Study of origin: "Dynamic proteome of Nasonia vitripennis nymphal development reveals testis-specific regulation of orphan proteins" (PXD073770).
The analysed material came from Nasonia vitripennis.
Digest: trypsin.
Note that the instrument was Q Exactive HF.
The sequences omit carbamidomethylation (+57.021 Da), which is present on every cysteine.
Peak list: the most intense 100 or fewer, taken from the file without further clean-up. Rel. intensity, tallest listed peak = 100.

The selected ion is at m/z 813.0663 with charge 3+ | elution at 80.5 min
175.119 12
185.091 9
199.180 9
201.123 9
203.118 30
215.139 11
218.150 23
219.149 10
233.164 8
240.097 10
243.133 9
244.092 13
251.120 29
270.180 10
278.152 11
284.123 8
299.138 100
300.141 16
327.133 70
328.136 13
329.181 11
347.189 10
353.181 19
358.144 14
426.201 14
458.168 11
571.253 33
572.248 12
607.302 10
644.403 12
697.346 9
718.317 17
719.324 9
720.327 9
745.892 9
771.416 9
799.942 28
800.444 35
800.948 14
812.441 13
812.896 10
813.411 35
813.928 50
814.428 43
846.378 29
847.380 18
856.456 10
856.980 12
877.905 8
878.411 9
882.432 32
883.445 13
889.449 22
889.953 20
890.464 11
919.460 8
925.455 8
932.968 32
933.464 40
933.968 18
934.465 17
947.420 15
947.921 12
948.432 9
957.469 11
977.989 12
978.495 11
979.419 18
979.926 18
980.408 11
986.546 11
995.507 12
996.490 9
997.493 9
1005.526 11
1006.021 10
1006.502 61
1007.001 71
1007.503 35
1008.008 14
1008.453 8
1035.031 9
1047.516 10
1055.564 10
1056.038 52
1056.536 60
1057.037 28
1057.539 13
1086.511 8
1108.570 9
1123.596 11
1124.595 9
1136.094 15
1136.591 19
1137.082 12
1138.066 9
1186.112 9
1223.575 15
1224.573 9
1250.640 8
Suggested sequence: YYVFSGTEPSREVYDALLEAK - 0.90
Monoisotopic mass: 2436.1849 Da; Precursor mass error: -3.2 ppm; Share of listed intensity explained: 44%; Cleavages seen: 8 of 20; Neutral mass: 2436.177 Da; Order not fixed by the main ion series: G6-E8, P9-D15, A16-L18, A20-K21
Assignments: y2-NH3 201.123 | y2 218.150 | a2 299.138 | a2 13C 300.141 | b2 327.133 | b2 13C 328.136 | y3-H2O 329.181 | y3 347.189 | b3 426.201 | y6 644.403 | y13++ 745.892 | y16++ 889.449 | y16++ 13C 889.953 | y17++ 932.968 | y17++ 13C 933.464 | y17++ 13C2 933.968 | y17++ 13C3 934.465 | b8 947.420 | b8 13C 948.432 | y18-H2O++ 997.493 | y18++ 1006.502 | y18++ 13C 1007.001 | y18++ 13C2 1007.503 | y18++ 13C3 1008.008 | y19-NH3++ 1047.516 | y19++ 1056.038 | y19++ 13C 1056.536 | y19++ 13C2 1057.037 | y19++ 13C3 1057.539